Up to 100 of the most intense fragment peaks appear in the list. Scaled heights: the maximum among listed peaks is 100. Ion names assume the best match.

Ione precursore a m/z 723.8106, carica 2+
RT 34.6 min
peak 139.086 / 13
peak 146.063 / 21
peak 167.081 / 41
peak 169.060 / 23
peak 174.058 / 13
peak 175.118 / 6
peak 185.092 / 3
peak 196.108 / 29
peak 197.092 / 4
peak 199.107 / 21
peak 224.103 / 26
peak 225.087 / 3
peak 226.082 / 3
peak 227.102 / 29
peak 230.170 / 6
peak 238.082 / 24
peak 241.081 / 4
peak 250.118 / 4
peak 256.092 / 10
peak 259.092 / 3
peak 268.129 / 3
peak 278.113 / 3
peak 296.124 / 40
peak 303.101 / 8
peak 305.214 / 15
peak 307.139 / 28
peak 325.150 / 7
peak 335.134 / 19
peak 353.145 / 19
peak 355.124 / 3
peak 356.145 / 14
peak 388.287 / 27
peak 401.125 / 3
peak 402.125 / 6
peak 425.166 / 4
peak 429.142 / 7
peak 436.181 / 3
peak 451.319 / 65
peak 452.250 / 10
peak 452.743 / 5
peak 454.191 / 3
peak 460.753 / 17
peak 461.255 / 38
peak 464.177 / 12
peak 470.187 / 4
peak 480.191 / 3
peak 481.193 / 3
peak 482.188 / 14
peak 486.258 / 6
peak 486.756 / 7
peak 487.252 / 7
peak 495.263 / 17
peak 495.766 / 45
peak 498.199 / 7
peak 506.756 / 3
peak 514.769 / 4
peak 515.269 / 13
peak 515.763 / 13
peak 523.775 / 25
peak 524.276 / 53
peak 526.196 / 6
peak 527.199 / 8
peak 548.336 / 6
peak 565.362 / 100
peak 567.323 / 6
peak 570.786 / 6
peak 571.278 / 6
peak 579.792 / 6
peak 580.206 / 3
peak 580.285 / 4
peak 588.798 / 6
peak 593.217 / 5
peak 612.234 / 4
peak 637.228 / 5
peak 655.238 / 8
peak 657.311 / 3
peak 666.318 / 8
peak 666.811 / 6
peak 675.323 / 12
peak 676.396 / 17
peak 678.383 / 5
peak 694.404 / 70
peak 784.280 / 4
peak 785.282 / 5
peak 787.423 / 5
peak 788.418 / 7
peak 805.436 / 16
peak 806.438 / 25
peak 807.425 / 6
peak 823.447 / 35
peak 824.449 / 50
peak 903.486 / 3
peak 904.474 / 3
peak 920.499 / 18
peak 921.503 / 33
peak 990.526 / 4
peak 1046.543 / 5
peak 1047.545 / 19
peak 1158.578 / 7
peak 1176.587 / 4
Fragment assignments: 451.32 y1, 565.36 y2, 694.40 y3, 823.45 y4, 920.50 y5, 460.75 y5²⁺, 174.06 b1, 303.10 b2, 548.34 y2-NH3, 676.40 y3-H2O, 805.44 y4-H2O, 495.26 y6-H3PO4²⁺, 1046.54 y7-H3PO4, 523.78 y7-H3PO4²⁺, 429.14 b4-H3PO4, 526.20 b5-H3PO4, 655.24 b6-H3PO4, 784.28 b7-H3PO4, 146.06 a1, 356.15 PEE internal, 470.19 PEEN internal, 305.21 intact tag
Sequence: [Acetyl]-MEGS[Phospho]PEENK[TMTpro] (very high)
Mods: acetylation on the N-terminus, phosphorylation on S4 and a TMTpro tag on K9
Theoretical neutral mass: 1445.6070 Da
Precursor error: -0.3 ppm
Share of listed intensity explained: 35%
Bonds covered: 7 of 8
Source protein: Isoform 2 of Acetyl-CoA carboxylase 1 (ACACA, Q13085-2)
Residues: 1-9
Organism: Homo sapiens
Residues the ladder does not order: G3-S4

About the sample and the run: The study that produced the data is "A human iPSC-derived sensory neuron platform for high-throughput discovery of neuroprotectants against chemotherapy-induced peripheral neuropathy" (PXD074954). Organism of origin: Homo sapiens. Recorded for this sample: run type: fraction series; extract: Fe-NTA phosphopeptide enrichment; fraction: 5. Enzymatic digestion was performed using trypsin. Fragment spectra were generated by HCD and measured on Orbitrap Ascend.